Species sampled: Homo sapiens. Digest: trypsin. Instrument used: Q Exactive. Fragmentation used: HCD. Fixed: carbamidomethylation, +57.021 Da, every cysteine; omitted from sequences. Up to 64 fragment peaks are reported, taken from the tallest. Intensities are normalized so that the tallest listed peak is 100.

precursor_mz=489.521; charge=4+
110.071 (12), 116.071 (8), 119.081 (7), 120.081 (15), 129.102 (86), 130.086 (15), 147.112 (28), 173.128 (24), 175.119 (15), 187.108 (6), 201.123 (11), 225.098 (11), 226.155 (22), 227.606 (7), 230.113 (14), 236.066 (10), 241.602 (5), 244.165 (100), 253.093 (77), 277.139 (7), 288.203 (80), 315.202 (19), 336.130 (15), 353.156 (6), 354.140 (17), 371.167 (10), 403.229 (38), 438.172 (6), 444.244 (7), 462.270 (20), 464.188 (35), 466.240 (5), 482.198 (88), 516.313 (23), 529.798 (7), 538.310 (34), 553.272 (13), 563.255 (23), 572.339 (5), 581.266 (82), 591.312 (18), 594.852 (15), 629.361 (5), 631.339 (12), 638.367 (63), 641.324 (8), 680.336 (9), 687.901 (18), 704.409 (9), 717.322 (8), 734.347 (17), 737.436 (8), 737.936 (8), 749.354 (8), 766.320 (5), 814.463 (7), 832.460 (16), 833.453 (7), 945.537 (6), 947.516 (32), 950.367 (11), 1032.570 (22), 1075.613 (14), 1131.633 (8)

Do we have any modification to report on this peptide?
No, nothing to report.

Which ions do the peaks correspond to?
ion	m/z
imm. H	110.071
imm. F	120.081
y1-H2O	129.102
y1-NH3	130.086
y1	147.112
internal-SL-CO	173.128
internal-VS	187.108
internal-SL	201.123
a2	225.098
y2-H2O	226.155
internal-TQ	230.113
b4++	241.602
y2	244.165
b2	253.093
y3	315.202
b3-H2O	336.130
b3	354.140
internal-SLKD	444.244
y4	462.270
b4-H2O	464.188
internal-HTQV	466.240
b4	482.198
y9-NH3++	529.798
y9++	538.310
a5	553.272
b5-H2O	563.255
b5	581.266
y5	591.312
y10++	594.852
y11-H2O++	629.361
y11++	638.367
b6	680.336
y12++	687.901
y13++	737.436
y13++ isotope	737.936
b7-H2O	749.354
y8	947.516
y9	1075.613

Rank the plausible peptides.
DHTQVVSLKDKLEFAPK, probability 99%